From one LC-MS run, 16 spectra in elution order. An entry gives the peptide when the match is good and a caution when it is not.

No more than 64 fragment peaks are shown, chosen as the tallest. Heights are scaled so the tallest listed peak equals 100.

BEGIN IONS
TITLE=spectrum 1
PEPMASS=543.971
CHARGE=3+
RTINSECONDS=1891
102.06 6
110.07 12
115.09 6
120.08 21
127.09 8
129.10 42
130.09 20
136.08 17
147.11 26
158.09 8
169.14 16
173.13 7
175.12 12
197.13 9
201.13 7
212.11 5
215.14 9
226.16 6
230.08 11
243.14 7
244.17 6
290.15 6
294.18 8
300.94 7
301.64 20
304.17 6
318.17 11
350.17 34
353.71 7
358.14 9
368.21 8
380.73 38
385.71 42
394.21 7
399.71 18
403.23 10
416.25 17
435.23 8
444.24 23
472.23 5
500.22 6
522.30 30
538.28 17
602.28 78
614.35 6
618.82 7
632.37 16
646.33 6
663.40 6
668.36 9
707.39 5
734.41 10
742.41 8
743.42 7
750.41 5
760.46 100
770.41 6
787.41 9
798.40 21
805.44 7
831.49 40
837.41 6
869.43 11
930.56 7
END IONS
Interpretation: RPGSM(ox)GPVAPNRVFK with an M+1 precursor (more likely than not, 80%) / RP(ox)GSMGPVAPNRVFK with an M+1 precursor (less likely, 20%)
Observed mass: 1628.891 Da (M+1 peak)
What each peak is (best match):
ion	m/z
imm F	120.08
y1-18	129.10
y1-17	130.09
y1	147.11
y3^2	197.13
int. PN	212.11
y2	294.18
b6^2	301.64
b7^2	350.17
int. PNR	368.21
y6^2	380.73
b8^2	399.71
y7^2	416.25
b9^2	435.23
precursor-64^3	522.30
b6-64	538.28
b6	602.28
int. PNRVF	614.35
b12^2	618.82
y5	663.40
b13^2	668.36
b8-64	734.41
y6-17	743.42
y6	760.46
a8	770.41
b8	798.40
b9-64	805.44
y7	831.49
b9	869.43
y8	930.56

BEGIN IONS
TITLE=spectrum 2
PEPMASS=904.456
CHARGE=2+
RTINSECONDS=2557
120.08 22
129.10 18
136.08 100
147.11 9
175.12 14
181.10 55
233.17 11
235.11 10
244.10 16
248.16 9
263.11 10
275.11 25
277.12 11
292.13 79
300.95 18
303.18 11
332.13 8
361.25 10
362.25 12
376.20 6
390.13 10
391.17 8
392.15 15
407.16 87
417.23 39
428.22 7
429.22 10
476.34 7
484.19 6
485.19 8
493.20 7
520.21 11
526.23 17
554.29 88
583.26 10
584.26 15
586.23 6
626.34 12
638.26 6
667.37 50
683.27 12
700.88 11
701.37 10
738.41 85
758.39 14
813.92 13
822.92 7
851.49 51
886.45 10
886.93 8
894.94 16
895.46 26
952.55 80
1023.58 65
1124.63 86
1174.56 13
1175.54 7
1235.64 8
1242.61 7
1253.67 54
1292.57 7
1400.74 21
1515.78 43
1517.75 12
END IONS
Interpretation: YQDFETATLAIHNGAR with an M+1 precursor (almost certain, 99%)
PTMs: none | Share of listed intensity explained: 73% | Observed mass: 1806.897 Da (M+1 peak)
What each peak is:
ion	m/z
imm F	120.08
imm Y	136.08
y1	175.12
int. DF-28	235.11
int. QD	244.10
int. DF	263.11
b2-17	275.11
int. FE	277.12
b2	292.13
b3-17	390.13
int. QDF	391.17
int. DFE	392.15
b3	407.16
y4	417.23
int. DFET	493.20
int. QDFE	520.21
y5	554.29
y6	667.37
y13^2	700.88
y7	738.41
y14^2	758.39
y8	851.49
precursor-18^2	894.94
y9	952.55
y10	1023.58
y11	1124.63
y12	1253.67
y13	1400.74
y14	1515.78

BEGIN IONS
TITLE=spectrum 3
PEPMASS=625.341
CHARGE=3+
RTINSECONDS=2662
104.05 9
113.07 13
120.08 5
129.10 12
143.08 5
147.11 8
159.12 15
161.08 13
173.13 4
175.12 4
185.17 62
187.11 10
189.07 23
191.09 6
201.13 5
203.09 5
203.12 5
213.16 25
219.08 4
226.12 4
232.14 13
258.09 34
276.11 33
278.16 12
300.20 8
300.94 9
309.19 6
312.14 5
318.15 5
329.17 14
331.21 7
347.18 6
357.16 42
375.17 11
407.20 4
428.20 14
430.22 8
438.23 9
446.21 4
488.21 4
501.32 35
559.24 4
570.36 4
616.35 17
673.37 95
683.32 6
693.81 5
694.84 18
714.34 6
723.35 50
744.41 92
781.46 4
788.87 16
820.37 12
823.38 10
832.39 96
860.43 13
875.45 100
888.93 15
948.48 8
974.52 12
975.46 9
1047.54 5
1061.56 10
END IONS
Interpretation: KNLTIQTVDPQMIEDK with an M+1 precursor (about even, 55%)
Observed mass: 1873.001 Da (M+1 peak)
What each peak is:
ion	m/z
imm M	104.05
b2-18^2	113.07
y1-18	129.10
y1	147.11
b2-17	226.12
y5^2	318.15
b5	570.36
b7-18	781.46
y7	860.43
y8	975.46

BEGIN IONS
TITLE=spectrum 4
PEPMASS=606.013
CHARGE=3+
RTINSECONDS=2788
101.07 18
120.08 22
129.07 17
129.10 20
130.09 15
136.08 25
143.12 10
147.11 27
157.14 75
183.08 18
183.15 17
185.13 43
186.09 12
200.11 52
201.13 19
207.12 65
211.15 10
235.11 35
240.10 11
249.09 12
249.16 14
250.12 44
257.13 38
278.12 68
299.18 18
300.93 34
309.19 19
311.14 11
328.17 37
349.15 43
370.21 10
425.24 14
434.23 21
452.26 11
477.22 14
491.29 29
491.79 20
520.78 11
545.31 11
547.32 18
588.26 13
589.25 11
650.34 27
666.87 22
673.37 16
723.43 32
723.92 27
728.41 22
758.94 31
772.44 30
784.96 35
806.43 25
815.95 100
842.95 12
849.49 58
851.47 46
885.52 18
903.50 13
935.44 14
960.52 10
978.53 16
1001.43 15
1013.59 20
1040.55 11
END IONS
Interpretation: LANAINRVDSTILGTEK with an M+1 precursor (almost certain, 99%)
PTMs: none | Share of listed intensity explained: 31% | Observed mass: 1815.017 Da (M+1 peak)
What each peak is:
ion	m/z
y1-18	129.10
y1-17	130.09
y1	147.11
a2	157.14
b2	185.13
int. ANA	257.13
b3	299.18
b4	370.21
y4	434.23
y5	547.32
y12^2	666.87
y14^2	758.94
y15^2	815.95
y16-17^2	842.95
y16^2	851.47

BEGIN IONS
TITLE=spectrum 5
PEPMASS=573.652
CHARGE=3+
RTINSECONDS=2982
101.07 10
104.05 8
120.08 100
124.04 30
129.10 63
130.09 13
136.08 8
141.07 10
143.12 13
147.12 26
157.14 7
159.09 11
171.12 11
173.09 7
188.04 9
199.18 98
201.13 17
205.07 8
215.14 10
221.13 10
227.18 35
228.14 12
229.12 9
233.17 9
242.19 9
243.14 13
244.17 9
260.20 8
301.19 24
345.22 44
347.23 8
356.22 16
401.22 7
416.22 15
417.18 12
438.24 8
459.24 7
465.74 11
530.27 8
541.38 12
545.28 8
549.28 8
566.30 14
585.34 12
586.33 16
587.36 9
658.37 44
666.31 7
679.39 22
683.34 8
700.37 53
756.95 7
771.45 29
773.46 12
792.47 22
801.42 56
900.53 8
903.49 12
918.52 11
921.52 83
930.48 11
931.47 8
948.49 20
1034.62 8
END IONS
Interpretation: LKEMGVIFTNGLN(deam)GPK (almost certain, 98%)
PTMs: deamidation on N13 | Share of listed intensity explained: 43% | Observed mass: 1717.934 Da
What each peak is:
ion	m/z
imm M	104.05
imm F	120.08
y1-18	129.10
y1-17	130.09
y1	147.12
b2	242.19
y2	244.17
y3	301.19
y4	416.22
y9-18^2	465.74
y6	586.33
b6	658.37
y7-17	683.34
y7	700.37
b7	771.45
y8	801.42
b8	918.52
y9-18	930.48
y9-17	931.47
y9	948.49

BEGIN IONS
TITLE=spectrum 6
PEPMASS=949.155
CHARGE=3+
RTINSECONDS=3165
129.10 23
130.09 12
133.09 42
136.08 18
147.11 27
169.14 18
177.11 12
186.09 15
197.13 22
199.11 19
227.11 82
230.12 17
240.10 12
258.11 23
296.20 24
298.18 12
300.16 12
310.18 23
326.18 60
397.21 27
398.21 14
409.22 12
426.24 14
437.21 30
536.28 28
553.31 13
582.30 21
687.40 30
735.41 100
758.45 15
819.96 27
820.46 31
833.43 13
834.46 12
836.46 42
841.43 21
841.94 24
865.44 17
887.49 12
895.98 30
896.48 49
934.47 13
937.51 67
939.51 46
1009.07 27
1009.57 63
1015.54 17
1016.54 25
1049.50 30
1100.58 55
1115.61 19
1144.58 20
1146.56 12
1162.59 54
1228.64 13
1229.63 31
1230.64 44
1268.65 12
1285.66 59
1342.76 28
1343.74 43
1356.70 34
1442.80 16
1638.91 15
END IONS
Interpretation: ESYKNQLADLPEVAGQYTTPSQLYK with an M+2 precursor (almost certain, 99%)
PTMs: none | Share of listed intensity explained: 47% | Observed mass: 2844.443 Da (M+2 peak)
What each peak is:
ion	m/z
y1-18	129.10
y1-17	130.09
imm Y	136.08
y1	147.11
int. LAD	300.16
y2	310.18
int. DLP	326.18
int. ADLP	397.21
int. PSQL	426.24
int. PEVAGQ	582.30
y6	735.41
y7	836.46
y15^2	841.43
y15^2+i	841.94
b8	934.47
y8	937.51
b9	1049.50
y9	1100.58
b10-18	1144.58
b10	1162.59
y10	1228.64
y10+i	1229.63
y10+2i	1230.64
y11	1285.66
y12	1356.70

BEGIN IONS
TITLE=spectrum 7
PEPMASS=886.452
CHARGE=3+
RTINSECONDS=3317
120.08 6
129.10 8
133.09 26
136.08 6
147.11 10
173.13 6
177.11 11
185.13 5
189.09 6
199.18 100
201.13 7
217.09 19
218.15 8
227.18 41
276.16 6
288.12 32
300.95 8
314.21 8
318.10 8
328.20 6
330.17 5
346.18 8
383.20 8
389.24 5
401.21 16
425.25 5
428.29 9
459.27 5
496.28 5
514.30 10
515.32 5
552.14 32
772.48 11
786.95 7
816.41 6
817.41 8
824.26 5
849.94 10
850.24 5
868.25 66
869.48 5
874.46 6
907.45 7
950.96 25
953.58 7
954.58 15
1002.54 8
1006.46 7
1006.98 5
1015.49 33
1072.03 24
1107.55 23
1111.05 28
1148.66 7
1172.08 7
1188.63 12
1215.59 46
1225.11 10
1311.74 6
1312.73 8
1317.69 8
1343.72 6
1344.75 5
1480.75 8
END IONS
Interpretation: LISEALESDAFYESVDDNRILEK with an M+1 precursor (almost certain, 99%)
PTMs: none | Share of listed intensity explained: 60% | Observed mass: 2656.334 Da (M+1 peak)
What each peak is:
ion	m/z
imm F	120.08
y1-18	129.10
imm Y	136.08
y1	147.11
int. IS-28	173.13
int. AL	185.13
int. SE-28	189.09
a2	199.18
int. IS	201.13
int. SE	217.09
b2	227.18
y2	276.16
int. SEA	288.12
b3	314.21
y3	389.24
int. ISEA	401.21
b4-18	425.25
b5-18	496.28
b5	514.30
y6	772.48
y14^2	849.94
y15^2	907.45
y16^2	950.96
y8	1002.54
y17^2	1015.49
y18^2	1072.03
y19^2	1107.55
y20^2	1172.08
y10	1188.63
y21^2	1215.59
y11	1317.69
y12	1480.75

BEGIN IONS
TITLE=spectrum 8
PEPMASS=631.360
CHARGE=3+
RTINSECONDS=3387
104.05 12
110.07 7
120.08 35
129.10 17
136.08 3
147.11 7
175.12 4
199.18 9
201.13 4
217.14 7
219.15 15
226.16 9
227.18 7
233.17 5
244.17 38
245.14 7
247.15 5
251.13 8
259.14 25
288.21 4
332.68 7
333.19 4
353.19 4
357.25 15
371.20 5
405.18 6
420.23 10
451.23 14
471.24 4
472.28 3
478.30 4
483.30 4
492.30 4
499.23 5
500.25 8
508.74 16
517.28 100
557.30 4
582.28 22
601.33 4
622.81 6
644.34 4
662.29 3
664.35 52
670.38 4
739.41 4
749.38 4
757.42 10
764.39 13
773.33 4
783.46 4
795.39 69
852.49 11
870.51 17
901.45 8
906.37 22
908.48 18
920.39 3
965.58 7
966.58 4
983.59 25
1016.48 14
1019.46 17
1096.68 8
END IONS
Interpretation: ILKEGELSLIMFPSGTR with an M+1 precursor (almost certain, 98%)
PTMs: none | Share of listed intensity explained: 56% | From protein: 1-acyl-sn-glycerol-3-phosphate acyltransferase (CKN69_09345, A0A2R7ZZN4) | Observed mass: 1891.058 Da (M+1 peak)
What each peak is:
ion	m/z
imm M	104.05
imm F	120.08
y1	175.12
a2	199.18
int. LS	201.13
int. IM-28	217.14
b2	227.18
int. IM	245.14
y5^2	259.14
y6^2	332.68
y4	420.23
b9^2	492.30
y5-17	500.25
y5	517.28
y6	664.35
b6	670.38
y7	795.39
b8-18	852.49
b8	870.51
y8	908.48
b9-18	965.58
b9	983.59
b10	1096.68

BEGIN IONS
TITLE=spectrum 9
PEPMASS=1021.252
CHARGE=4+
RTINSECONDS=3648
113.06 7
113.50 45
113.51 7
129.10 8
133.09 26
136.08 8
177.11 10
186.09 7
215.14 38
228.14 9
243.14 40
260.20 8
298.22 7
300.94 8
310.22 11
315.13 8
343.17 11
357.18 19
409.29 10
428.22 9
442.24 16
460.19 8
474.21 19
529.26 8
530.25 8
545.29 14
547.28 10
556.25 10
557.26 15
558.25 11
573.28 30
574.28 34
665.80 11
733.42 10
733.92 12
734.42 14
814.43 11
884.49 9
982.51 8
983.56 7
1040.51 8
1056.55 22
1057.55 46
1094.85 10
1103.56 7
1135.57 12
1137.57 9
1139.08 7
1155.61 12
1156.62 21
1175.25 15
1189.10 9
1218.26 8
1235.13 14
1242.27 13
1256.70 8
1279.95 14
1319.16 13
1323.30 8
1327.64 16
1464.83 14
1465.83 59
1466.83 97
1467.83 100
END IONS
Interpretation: IENAENEEMNRLPYTAEIDLNDLEKGTYPYYMLK with an M+2 precursor (highly likely, 85%)
PTMs: none | Share of listed intensity explained: 23% | From protein: Glutamine--fructose-6-phosphate aminotransferase [isomerizing] (glmS, A0A5F0MH84) | Observed mass: 4080.979 Da (M+2 peak)
What each peak is:
ion	m/z
y1-18	129.10
imm Y	136.08
a2	215.14
b2	243.14
y2	260.20
int. ENA	315.13
int. DLN	343.17
b3	357.18
b4	428.22
b5	557.26
b11^2	665.80
y6	814.43
y9	1135.57
y29^3	1175.25
y20^2	1189.10
y30^3	1218.26
y32^3	1279.95
y22^2	1319.16

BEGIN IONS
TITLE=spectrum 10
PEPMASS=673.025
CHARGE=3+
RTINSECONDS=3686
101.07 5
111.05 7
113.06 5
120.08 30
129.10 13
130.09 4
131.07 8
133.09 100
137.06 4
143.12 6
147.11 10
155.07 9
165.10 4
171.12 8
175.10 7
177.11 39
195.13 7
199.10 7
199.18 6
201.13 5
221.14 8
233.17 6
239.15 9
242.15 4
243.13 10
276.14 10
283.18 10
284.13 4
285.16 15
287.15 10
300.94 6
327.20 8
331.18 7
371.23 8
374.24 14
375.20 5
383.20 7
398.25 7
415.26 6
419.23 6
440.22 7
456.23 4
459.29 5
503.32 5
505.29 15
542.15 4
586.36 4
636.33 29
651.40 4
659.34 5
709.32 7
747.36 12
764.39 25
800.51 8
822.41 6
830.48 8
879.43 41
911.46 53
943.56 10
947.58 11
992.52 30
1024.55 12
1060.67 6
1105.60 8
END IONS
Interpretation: VAYKGSASDIIFQMMGGLK with an M+1 precursor (almost certain, 99%)
PTMs: none | Share of listed intensity explained: 39% | From protein: Inosine-5'-monophosphate dehydrogenase (guaB, A0A2R8A4L3) | Observed mass: 2016.053 Da (M+1 peak)
What each peak is:
ion	m/z
imm Q	101.07
imm F	120.08
y1-18	129.10
y1-17	130.09
a2	143.12
y1	147.11
b2	171.12
int. FQ	276.14
y4	374.24
b9^2	440.22
y8^2	456.23
y5	505.29
y6	636.33
b9	879.43
y8	911.46
b10	992.52
y9	1024.55
b11	1105.60

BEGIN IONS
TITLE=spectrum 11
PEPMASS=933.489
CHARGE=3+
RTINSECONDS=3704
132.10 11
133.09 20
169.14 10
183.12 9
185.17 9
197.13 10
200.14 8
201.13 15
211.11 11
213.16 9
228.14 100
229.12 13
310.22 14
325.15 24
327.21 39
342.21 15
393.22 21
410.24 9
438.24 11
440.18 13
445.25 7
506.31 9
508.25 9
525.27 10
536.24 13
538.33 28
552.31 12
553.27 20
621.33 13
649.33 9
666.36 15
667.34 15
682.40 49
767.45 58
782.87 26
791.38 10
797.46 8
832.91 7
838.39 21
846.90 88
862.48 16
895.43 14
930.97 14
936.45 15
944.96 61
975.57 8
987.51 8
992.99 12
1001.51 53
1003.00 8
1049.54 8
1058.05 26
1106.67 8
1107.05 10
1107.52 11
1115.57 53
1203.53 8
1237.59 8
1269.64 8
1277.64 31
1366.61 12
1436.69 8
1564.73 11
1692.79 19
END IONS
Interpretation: LNVYGGTEHEHQAQQPVLLDINN(-nh3)LI (about even, 50%) / LNVYGGTEHEHQAQQPVLLDIN(-nh3)NLI (less likely, 25%)
Observed mass: 2797.445 Da
What each peak is (best match):
ion	m/z
y1	132.10
int. PV-28	169.14
int. VL-28	185.17
int. PV	197.13
a2	200.14
b2-17	211.11
int. VL	213.16
b2	228.14
int. PVL	310.22
int. INN(-nh3)	325.15
b3	327.21
y3	342.21
y4-18	438.24
int. DINN(-nh3)	440.18
int. PVLLD	538.33
y5-17	552.31
y6-18	666.36
y6-17	667.34
b14^2	782.87
y7	797.46
b15-17^2	838.39
b15^2	846.90
b16^2	895.43
b17-17^2	936.45
b17^2	944.96
b18-17^2	992.99
b18^2	1001.51
b19-17^2	1049.54
b19^2	1058.05
y10	1106.67
b20-17^2	1107.05
b20^2	1115.57
b23^2	1277.64
b13	1436.69
b14	1564.73
b15	1692.79

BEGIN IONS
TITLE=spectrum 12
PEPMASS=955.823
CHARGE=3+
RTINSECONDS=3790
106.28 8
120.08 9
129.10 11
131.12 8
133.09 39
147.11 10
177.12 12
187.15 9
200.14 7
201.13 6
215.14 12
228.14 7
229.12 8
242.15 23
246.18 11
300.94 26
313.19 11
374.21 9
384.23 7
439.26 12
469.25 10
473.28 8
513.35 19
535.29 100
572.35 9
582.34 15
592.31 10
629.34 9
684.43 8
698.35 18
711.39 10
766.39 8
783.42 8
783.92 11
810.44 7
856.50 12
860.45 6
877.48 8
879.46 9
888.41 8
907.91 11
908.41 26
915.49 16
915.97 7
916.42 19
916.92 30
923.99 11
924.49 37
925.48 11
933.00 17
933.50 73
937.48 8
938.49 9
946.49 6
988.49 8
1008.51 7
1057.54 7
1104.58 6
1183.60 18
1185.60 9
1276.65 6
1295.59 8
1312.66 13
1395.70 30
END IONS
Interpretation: IQAM(ox)AQ(deam)GLLDVAELPDPIGHVSEMWK (about even, 40%) / IQAM(ox)AQGLLDVAELPDPIGHVSEMWK with an M+1 precursor (less likely, 20%)
Observed mass: 2864.447 Da
What each peak is (best match):
ion	m/z
y1-18	129.10
y1	147.11
b2	242.15
b3	313.19
y10^2	592.31
y12^2	698.35
y10	1183.60
y24^2	1312.66
y12	1395.70

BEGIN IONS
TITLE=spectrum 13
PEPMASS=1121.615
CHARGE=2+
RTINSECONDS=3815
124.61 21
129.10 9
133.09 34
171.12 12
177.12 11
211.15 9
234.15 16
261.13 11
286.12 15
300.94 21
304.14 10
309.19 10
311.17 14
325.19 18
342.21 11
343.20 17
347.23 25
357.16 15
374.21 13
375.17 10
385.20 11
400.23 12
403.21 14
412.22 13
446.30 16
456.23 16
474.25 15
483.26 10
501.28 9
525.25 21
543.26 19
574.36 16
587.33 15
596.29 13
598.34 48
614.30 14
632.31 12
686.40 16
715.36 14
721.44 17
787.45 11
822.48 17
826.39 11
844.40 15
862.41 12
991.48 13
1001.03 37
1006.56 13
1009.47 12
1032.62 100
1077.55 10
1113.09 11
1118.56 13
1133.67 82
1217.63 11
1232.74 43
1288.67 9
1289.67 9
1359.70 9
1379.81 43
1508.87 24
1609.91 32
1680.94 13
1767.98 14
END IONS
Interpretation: VAMTASATEFVTPLTFQVLSK with an M+1 precursor (almost certain, 99%)
PTMs: none | Share of listed intensity explained: 59% | From protein: Coenzyme A biosynthesis bifunctional protein CoaBC (coaBC, A0AAW8RBM8) | Observed mass: 2241.215 Da (M+1 peak)
What each peak is:
ion	m/z
y1-18	129.10
b2	171.12
int. PL	211.15
y2	234.15
int. AMT-18	286.12
int. AMT	304.14
y3	347.23
int. AMTA	375.17
b4-18	385.20
b4	403.21
y4	446.30
b5-18	456.23
b5	474.25
b6-18	543.26
y5	574.36
int. PLTFQ	587.33
b7-18	614.30
b7	632.31
b8-18	715.36
y6	721.44
y7	822.48
b9-18	844.40
b9	862.41
b10-18	991.48
b10	1009.47
y9	1032.62
y10	1133.67
y11	1232.74
y12	1379.81
y13	1508.87
y14	1609.91
y15	1680.94
y16	1767.98

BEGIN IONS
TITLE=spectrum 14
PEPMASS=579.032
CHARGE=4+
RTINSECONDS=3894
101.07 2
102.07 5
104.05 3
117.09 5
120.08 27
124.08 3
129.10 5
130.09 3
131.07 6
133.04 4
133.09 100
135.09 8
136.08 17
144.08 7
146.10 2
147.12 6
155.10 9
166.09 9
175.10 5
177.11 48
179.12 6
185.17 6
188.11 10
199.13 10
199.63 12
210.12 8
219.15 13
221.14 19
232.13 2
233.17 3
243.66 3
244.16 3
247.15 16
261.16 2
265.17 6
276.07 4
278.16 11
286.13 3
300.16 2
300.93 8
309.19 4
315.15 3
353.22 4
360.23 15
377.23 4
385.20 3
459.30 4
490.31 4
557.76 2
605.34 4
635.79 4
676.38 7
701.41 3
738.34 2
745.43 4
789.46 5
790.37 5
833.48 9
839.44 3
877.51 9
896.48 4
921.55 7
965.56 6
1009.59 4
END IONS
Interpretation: not identified
Observed mass: 2312.099 Da

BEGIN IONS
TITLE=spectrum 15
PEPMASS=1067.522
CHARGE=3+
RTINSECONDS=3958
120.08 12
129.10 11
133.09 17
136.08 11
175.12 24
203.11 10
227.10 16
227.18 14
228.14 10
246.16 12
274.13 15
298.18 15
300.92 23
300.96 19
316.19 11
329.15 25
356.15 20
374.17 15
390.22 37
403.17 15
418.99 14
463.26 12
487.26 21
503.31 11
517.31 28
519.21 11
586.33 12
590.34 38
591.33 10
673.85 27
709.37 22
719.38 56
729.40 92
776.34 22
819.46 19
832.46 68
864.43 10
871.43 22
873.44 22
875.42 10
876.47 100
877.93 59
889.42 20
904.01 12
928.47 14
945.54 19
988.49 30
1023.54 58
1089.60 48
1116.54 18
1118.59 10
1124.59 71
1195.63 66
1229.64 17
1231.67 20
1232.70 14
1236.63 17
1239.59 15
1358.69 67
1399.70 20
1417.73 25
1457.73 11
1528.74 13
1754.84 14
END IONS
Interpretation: LC(cam)EPFELVQIDTPEEYM(ox)GSIIESLSQR with an M+1 precursor (almost certain, 98%)
PTMs: carbamidomethylation on C2 and oxidation on M17 | Share of listed intensity explained: 42% | From protein: Large ribosomal subunit assembly factor BipA (typA, A0A2R8A0V0) | Observed mass: 3199.544 Da (M+1 peak)
What each peak is:
ion	m/z
imm F	120.08
imm Y	136.08
y1	175.12
b2	274.13
int. PEE	356.15
int. EPF	374.17
y3	390.22
b3	403.17
int. PFEL	487.26
y4	503.31
int. PEEY	519.21
int. PFELV	586.33
y5	590.34
y6	719.38
b6	776.34
y7	832.46
y15^2	877.93
b7	889.42
y16^2	928.47
y8	945.54
b8	988.49
y10	1089.60
b9	1116.54
b10	1229.64
y11	1236.63
y12	1399.70
y13	1528.74
y15	1754.84

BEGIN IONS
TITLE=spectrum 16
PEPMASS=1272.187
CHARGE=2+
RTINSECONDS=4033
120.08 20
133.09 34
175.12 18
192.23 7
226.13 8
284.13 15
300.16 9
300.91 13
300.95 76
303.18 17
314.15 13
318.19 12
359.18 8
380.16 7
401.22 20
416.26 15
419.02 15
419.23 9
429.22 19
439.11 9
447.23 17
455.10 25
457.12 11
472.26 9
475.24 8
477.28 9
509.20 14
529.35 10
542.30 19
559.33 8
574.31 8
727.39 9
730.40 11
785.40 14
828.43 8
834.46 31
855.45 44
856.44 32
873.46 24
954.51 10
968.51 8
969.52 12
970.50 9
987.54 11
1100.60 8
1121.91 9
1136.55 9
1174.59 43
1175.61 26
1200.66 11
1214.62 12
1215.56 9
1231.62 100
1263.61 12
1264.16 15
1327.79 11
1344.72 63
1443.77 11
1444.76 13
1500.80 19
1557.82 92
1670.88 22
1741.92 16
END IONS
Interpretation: EIGFLQNAIGGVLGPQDSW(diox)LLQR (highly likely, 85%)
PTMs: dioxidation on W19 | Share of listed intensity explained: 60% | Observed mass: 2542.359 Da
What each peak is:
ion	m/z
imm F	120.08
y1	175.12
b3	300.16
y2	303.18
int. QNA	314.15
int. IGF	318.19
y3	416.26
a4	419.23
b4-18	429.22
b4	447.23
y4	529.35
b5-18	542.30
y5-17	730.40
b7-17	785.40
y6	834.46
b8-18	855.45
b8-17	856.44
b8	873.46
b9-17	969.52
b11	1100.60
y9	1174.59
y10	1231.62
y11	1344.72
y12	1443.77
y13	1500.80
y14	1557.82
y15	1670.88
y16	1741.92

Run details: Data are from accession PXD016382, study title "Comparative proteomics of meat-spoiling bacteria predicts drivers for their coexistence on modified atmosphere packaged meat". Experimental condition: material: bacterial cells; medium: meat simulation medium; time: exponential growth phase. The digestion used trypsin. Acquisition: HCD on Q Exactive HF-X.